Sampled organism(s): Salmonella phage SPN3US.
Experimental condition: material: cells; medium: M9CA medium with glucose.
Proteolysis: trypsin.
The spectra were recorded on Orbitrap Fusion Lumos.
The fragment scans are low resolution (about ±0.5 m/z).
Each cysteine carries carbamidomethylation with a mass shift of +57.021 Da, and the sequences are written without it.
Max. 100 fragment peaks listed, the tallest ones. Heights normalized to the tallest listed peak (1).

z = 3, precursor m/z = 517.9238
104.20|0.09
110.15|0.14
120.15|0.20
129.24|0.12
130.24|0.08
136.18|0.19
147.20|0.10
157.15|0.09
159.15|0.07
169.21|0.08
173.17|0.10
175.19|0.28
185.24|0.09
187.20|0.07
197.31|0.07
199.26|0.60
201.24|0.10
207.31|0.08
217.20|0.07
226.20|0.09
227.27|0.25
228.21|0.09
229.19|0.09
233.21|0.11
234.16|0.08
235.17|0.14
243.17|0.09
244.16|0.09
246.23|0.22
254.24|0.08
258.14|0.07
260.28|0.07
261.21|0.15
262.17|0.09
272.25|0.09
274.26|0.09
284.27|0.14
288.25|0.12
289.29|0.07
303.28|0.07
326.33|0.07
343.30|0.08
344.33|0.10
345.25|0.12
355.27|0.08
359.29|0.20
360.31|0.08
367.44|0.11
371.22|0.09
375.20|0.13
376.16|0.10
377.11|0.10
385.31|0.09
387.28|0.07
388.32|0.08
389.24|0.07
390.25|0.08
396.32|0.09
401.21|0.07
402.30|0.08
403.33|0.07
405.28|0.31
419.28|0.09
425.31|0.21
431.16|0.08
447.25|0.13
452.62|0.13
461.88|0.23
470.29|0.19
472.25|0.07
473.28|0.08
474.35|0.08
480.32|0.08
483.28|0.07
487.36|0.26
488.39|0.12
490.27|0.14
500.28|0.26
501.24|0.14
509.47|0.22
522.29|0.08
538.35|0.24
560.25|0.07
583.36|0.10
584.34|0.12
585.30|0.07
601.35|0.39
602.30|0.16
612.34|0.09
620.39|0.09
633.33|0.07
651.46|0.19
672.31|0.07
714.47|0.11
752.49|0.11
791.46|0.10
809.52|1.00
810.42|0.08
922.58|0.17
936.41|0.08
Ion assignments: 175.19: y1 +R, 246.23: y2 +A, 359.29: y3 +L, 487.36: y4 +Q, 601.35: y5 +N, 714.47: y6 +L, 261.21: b2 +ME, 375.20: b3 +N, 522.29: b4 +F, 157.15: y1-H2O, 229.19: y2-NH3, 470.29: y4-NH3, 583.36: y5-H2O, 584.34: y5-NH3, 243.17: b2-H2O, 120.15: Imm-F, 602.30: y5 isotope
Peptide call: MENFTTNLNQLAR
Confidence: near certain, 99%
Modifications: none; Formula: C65H106N20O22S; Monoisotopic mass: 1550.7511 Da; Error: -1.0 ppm; Matched intensity: 22%; Cleavages seen: 9 of 12; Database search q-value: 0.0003; Order taken from the database: M1-E2, T5-N7